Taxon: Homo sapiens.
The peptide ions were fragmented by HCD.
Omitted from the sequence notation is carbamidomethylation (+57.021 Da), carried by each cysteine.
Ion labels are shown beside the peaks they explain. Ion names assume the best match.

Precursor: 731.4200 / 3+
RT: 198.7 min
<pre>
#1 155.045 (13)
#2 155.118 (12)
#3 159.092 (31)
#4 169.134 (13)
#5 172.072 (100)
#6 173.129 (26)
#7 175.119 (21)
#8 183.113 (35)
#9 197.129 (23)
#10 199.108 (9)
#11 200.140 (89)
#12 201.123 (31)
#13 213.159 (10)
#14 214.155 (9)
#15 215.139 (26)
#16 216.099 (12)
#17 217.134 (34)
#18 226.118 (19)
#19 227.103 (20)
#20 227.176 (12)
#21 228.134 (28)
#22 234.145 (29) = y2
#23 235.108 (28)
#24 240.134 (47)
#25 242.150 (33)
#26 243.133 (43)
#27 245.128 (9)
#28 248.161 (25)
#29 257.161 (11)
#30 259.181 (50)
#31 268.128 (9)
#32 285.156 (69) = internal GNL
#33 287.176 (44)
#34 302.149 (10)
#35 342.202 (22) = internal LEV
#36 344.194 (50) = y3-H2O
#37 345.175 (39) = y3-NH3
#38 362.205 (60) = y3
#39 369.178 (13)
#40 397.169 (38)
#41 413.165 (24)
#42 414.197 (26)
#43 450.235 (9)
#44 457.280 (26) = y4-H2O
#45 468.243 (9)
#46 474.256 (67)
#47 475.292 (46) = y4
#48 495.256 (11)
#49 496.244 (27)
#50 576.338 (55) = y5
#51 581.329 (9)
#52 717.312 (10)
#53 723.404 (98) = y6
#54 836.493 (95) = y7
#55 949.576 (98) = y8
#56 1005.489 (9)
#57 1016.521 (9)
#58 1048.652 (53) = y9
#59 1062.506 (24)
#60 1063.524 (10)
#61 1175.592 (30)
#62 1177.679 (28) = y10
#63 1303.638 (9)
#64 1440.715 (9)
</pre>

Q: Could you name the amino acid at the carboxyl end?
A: K (lysine).

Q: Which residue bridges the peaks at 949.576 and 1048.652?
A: Measured gap 99.076 versus residue mass 99.068: a match to valine (V).

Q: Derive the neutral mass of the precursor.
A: 2191.238 Da; that is (m/z − 1.00728) times 3.

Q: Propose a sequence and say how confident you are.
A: PKFTEKGNLEVLLFTIQSK
Assignment confidence: confident
Other candidates: nothing close

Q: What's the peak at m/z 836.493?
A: m/z 836.493 represents y7, namely the last 7 residues (LFTIQSK), charge 1+.

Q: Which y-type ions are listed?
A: y2, y3, y4, y5, y6, y7, y8, y9 and y10.